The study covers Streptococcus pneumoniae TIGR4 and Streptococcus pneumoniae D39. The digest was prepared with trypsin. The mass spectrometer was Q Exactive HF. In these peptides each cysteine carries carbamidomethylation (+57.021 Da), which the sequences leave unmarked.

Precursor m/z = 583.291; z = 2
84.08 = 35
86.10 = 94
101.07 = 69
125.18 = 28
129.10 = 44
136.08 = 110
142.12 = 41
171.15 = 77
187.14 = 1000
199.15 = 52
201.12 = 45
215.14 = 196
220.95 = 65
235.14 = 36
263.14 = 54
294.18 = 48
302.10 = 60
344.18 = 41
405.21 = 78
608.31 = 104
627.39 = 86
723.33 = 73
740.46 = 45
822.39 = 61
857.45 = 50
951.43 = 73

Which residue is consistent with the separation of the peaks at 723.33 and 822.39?
Taking the difference yields 99.06, in agreement with valine (V), residue mass 99.07.

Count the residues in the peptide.
Its length is 10 residues.

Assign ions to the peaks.
294.18 is y2 +FK | 608.31 is y5 +GEQ | 723.33 is y6 +D | 822.39 is y7 +V | 951.43 is y8 +E | 215.14 is b2 +TI | 344.18 is b3 +E | 129.10 is y1-18 | 405.21 is y3-17 | 187.14 is a2 | 302.10 is int DGE | 84.08 is imm. K-17 | 86.10 is imm. L/I | 101.07 is imm. Q

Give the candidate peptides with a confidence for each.
- TIEVDGEQFK (confidence 0.99)

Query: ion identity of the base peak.
m/z 187.14 is due to a2, that is, the first 2 residues (TI), charge 1+, minus CO.